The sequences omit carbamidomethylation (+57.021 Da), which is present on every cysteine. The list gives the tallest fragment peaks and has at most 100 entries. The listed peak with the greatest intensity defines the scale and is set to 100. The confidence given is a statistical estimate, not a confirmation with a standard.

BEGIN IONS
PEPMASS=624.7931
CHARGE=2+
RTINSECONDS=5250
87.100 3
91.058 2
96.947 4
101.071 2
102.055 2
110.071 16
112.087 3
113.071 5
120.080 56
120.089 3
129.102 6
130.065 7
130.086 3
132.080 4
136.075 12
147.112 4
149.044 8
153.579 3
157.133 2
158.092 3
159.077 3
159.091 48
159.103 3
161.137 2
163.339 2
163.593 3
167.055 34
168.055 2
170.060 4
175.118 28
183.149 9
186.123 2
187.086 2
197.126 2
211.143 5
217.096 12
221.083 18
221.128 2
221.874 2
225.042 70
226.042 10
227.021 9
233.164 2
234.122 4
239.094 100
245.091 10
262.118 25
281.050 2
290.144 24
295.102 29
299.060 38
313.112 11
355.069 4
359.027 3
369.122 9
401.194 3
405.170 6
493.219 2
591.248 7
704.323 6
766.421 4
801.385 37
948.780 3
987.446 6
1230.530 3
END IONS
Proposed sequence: FNWPLWDDR
Est. probability: 99%
Formula: C60H77N15O15 | Share of listed intensity explained: 35% | Bond coverage: 7 of 8 | Protein's organism: Nitrospira moscoviensis | Precursor neutral mass: 1247.572 Da
Labelled peaks:
m/z 120.080: immonium F
m/z 159.091: immonium W
m/z 801.385: y(6)
m/z 175.118: y(1)
m/z 262.118: b(2)
m/z 290.144: y(2)
m/z 245.091: b(2)-NH3
m/z 591.248: y(4)
m/z 704.323: y(5)
m/z 987.446: y(7)
m/z 405.170: y(3)
m/z 234.122: a(2)
m/z 112.087: immonium R-NH3
m/z 401.194: y(6) 2+
m/z 158.092: y(1)-NH3

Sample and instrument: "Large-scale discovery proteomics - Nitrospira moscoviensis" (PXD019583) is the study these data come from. Species of origin: Nitrospira moscoviensis. The sample: run type: fraction series; strain: M-1; genome: NZ_CP011801.1; material: cells; medium: NOB mineral salts medium with nitrite; setting: membrane bioreactor, steady state; extract: soluble protein fraction, high pH reversed-phase fractionated; fraction: high pH fraction 8. The proteins were cleaved with trypsin. Instrument = Q Exactive.